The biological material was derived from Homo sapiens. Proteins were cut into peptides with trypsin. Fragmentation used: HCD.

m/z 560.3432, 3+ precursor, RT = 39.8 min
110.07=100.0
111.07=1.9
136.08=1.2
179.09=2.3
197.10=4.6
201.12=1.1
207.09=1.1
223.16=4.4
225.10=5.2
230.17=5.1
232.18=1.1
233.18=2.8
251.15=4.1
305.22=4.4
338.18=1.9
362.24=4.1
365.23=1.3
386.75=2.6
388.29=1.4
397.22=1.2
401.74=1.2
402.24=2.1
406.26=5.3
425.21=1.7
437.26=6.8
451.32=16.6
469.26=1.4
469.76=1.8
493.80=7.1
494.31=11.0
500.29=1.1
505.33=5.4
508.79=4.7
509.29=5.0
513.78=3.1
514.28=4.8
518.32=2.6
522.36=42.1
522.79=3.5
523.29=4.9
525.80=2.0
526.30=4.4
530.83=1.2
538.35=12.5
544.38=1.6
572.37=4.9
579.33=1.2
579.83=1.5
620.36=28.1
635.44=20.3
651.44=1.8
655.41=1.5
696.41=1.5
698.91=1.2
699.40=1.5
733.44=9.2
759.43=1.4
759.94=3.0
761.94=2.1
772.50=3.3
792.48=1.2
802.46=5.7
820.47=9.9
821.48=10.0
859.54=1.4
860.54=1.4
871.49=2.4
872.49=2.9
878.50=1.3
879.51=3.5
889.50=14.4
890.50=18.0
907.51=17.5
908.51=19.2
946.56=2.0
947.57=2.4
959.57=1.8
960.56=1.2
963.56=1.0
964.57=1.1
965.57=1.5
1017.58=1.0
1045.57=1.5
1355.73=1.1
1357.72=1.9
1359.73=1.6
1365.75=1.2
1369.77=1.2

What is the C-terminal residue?
K, lysine.

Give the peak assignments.
- y1 +K(tmtpro), 451.32
- y2 +A, 522.36
- y3 +L, 635.44
- y4 +H, 772.50
- y4^2+, 386.75
- y5 +S, 859.54
- y6 +S, 946.56
- b1 +(tmtpro)-T, 406.26
- b2 +V, 505.33
- b3 +D, 620.36
- b4 +L, 733.44
- b5 +S, 820.47
- b6 +S, 907.51
- b7^2+ +H, 522.79
- b8^2+ +L, 579.33
- b5-18, 802.46
- b6-18, 889.50
- b7-18^2+, 513.78
- a5, 792.48
- a6, 879.51
- int(SH-28), 197.10
- int(LS), 201.12
- int(SH-18), 207.09
- int(HL-28), 223.16
- int(SH), 225.10
- int(HL), 251.15
- int(SHL), 338.18
- int(LSSH), 425.21
- H immonium, 110.07
- whole tag, 305.22
- b8^2+ isotope, 579.83
- b5 isotope, 821.48
- y5 isotope, 860.54
- b6 isotope, 908.51
- y6 isotope, 947.57

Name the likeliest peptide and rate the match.
#1 (tmtpro)-TVDLSSHLAK(tmtpro) | probable